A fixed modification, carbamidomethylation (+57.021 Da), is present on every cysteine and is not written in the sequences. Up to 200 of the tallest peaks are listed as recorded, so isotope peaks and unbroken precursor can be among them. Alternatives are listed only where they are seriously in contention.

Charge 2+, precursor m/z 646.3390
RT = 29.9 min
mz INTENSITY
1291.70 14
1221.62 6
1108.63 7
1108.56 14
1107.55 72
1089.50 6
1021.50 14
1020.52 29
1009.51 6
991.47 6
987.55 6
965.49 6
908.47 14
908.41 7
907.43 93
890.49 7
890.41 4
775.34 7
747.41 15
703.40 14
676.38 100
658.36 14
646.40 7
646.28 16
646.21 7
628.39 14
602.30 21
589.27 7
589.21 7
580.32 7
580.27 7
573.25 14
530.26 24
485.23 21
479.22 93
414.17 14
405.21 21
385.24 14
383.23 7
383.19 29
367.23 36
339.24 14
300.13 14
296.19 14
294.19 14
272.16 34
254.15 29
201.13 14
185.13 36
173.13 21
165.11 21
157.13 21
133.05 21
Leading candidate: AISICAPGVEFK (very high, 99%)
PTMs: only the fixed ones
Cleavages seen: 6 of 11
Source protein: Methionine aminopeptidase (LOC101496277, A0A1S2YYH7)
Location: 241-252
Species: Cicer arietinum
Annotated peaks: 157.13 = a2 | 185.13 = b2 | 254.15 = b3-18 | 272.16 = b3 | 294.19 = y2 | 367.23 = b4-18 | 383.19 = internal-PGVE | 385.24 = b4 | 405.21 = y3-18 | 602.30 = y11-17^2 | 658.36 = y6-18 | 676.38 = y6 | 747.41 = y7 | 890.41 = y8-17 | 907.43 = y8 | 1020.52 = y9 | 1107.55 = y10

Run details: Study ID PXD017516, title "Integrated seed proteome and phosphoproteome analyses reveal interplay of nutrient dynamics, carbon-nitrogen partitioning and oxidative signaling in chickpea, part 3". The sample was obtained from Cicer arietinum. Phenol extraction with methanolic ammonium acetate precipitation, TFE-based in-solution trypsin digestion, TiO2 phosphopeptide enrichment; LC-MS/MS on TripleTOF 6600. Digested with trypsin. Instrument | TripleTOF 6600.